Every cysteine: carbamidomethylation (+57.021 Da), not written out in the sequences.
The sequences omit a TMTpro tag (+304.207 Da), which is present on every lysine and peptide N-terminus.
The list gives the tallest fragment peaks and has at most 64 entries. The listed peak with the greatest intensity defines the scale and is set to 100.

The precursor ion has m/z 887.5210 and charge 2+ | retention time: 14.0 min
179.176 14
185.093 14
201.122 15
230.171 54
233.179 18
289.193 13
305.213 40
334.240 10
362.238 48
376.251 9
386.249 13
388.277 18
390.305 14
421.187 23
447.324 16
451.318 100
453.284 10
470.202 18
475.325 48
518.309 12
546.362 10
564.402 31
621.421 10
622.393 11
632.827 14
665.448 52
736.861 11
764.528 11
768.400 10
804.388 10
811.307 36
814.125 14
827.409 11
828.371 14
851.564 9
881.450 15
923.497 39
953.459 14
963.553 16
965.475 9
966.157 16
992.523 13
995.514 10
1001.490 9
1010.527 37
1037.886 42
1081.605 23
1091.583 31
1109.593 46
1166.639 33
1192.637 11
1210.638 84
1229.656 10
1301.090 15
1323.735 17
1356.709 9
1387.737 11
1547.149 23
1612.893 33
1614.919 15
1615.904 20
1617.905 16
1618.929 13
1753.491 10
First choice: GIFN(-17.03)GFSVTLK (0.70)
Precursor neutral mass: 1773.027 Da
Fragment ions:
451.318: y1
564.402: y2
665.448: y3
764.528: y4
851.564: y5
362.238: b1
475.325: b2
622.393: b3
923.497: b6
1010.527: b7
1109.593: b8
1210.638: b9
1323.735: b10
992.523: b7-H2O
1091.583: b8-H2O
1192.637: b9-H2O
334.240: a1
447.324: a2
1081.605: a8
201.122: internal VT
305.213: intact tag

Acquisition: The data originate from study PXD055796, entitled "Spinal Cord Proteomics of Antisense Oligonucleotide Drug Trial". The sample is from Homo sapiens. Conditions of this sample: run type: fraction series; material: spinal cord tissue; extract: high-pH reversed-phase peptide fraction; fraction: 55. The protease here was trypsin. Note that the data were acquired on Orbitrap Astral with HCD fragmentation.